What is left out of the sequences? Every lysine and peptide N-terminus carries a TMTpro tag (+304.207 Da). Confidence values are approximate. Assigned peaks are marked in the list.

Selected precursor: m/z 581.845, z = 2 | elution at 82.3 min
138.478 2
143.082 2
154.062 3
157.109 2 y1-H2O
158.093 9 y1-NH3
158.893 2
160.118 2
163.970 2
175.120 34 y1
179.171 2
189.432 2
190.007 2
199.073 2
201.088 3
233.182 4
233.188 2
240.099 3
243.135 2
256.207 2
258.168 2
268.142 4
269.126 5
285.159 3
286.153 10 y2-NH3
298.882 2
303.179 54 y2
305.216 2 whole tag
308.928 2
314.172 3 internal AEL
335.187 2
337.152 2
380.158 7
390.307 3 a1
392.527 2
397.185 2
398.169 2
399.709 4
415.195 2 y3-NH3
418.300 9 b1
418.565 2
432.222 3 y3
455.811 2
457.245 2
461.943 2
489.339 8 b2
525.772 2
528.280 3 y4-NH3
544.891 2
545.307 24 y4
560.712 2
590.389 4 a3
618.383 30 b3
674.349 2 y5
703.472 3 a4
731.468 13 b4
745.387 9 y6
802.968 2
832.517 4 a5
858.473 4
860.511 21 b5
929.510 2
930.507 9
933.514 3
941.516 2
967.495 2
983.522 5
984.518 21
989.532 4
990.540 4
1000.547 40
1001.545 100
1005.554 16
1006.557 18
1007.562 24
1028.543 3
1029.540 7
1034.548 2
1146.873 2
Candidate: LAELEQR - very high, 99%
Mods: only the fixed ones; Backbone bonds with an ion: 6 of 6; Organism: Mus musculus; Precursor neutral mass: 1161.675 Da; Stretches of unproven order: none

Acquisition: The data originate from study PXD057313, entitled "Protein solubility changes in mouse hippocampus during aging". Sample source (organism): Mus musculus. Conditions of this sample: run type: fraction series; material: hippocampus; fraction: 34. The protease here was trypsin. Instrument: Orbitrap Exploris 480, HCD.